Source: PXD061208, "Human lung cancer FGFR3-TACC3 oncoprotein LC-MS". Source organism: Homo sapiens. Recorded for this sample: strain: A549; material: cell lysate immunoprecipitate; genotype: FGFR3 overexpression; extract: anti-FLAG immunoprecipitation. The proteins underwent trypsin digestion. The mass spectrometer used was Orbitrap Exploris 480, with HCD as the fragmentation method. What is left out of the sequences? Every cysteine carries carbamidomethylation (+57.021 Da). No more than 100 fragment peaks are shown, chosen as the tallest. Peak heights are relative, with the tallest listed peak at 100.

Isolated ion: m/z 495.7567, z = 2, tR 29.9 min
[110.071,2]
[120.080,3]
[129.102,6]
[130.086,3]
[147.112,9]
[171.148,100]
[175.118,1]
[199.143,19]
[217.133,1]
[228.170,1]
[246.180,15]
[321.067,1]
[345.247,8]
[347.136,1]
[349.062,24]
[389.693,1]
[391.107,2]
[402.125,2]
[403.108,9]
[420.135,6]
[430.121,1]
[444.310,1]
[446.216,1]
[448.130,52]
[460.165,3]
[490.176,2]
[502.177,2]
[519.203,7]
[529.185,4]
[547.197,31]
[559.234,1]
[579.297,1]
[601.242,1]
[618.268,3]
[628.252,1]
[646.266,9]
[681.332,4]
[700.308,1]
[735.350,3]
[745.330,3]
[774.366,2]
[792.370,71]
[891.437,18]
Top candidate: KEDDEKVK, low
Observed mass: 989.499 Da
Fragment matches: [(129.102, "y1-H2O"), (130.086, "y1-NH3"), (147.112, "y1"), (228.170, "y2-H2O"), (246.180, "y2"), (745.330, "b6")]